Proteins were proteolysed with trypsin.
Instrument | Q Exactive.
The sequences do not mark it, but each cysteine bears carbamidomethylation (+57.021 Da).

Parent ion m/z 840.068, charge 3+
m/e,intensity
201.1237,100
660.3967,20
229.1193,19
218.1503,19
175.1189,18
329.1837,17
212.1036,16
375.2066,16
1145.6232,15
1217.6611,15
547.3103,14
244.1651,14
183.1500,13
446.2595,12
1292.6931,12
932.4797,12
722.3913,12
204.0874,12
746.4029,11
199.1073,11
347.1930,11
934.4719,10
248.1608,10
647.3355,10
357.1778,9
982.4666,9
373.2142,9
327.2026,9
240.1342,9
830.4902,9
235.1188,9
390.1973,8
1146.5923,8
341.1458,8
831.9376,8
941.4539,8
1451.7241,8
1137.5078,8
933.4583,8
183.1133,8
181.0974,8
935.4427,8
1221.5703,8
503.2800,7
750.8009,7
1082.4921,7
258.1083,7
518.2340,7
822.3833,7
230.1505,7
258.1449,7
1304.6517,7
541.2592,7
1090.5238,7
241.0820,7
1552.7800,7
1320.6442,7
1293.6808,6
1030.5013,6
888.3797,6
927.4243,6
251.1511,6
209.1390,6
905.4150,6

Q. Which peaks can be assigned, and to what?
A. 218.15: y2 +AK; 347.19: y3 +E; 446.26: y4 +V; 547.31: y5 +T; 660.40: y6 +L; 830.49: y8 +GI; 1145.62: y11 +SNN; 1292.69: y12 +F; 229.12: b2 +DI; 357.18: b3 +Q; 888.38: b7; 201.12: a2; 329.18: a3

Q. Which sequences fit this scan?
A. DIQEDTWNSHFSNNGILTVEAK
Match confidence: 99%

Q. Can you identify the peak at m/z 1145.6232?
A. m/z 1145.6232 represents y11, namely the last 11 residues (SNNGILTVEAK), charge 1+.

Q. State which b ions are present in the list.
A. b2, b3 and b7.

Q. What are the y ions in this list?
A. y2, y3, y4, y5, y6, y8, y11 and y12.

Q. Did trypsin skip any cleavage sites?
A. There are none.